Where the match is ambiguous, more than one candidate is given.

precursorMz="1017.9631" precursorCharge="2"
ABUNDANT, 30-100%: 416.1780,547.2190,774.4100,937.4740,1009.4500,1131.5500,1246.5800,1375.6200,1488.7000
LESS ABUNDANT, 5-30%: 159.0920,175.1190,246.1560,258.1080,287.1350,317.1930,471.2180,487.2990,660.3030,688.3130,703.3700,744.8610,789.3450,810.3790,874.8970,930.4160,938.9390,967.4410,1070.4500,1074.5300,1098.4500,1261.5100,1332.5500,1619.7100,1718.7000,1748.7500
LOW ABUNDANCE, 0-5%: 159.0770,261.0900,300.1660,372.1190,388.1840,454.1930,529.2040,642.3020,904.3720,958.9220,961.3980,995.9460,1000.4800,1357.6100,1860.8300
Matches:
1. TGQEMIEDGHYASEAVAAR (prob. 0.99)
PTMs: none; Molecular formula: C84H131N25O32S; Monoisotopic mass: 2033.9113 Da; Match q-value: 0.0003; Protein: Spectrin alpha chain, erythrocytic 1 (Spta1, P08032); Position in protein: 641-659; Protein's organism: Mus musculus; Measured neutral mass: 2033.912 Da; Residues whose order the peaks leave open: S13-E14, A15-V16
Fragment assignments: 175.1190 is y1+, 246.1560 is y2+, 317.1930 is y3+, 487.2990 is y5+, 703.3700 is y7+, 774.4100 is y8+, 937.4740 is y9+, 1074.5300 is y10+, 1131.5500 is y11+, 1246.5800 is y12+, 1375.6200 is y13+, 688.3130 is y13++, 1488.7000 is y14+, 744.8610 is y14++, 810.3790 is y15++, 874.8970 is y16++, 938.9390 is y17++, 967.4410 is y18++, 159.0770 is b2+, 287.1350 is b3+, 416.1780 is b4+, 547.2190 is b5+, 660.3030 is b6+, 789.3450 is b7+, 904.3720 is b8+, 961.3980 is b9+, 1098.4500 is b10+, 1261.5100 is b11+, 1332.5500 is b12+, 300.1660 is y3-NH3+, 1357.6100 is y13-H2O+, 930.4160 is y17-NH3++, 958.9220 is y18-NH3++, 529.2040 is b5-H2O+, 388.1840 is a4+, 1070.4500 is a10+, 1009.4500 is parent-NH3++, 258.1080 is internal QE, 261.0900 is internal EM

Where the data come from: Taxonomy: Mus musculus. Sample conditions: material: brain. The proteins underwent trypsin digestion. MS used: Q Exactive.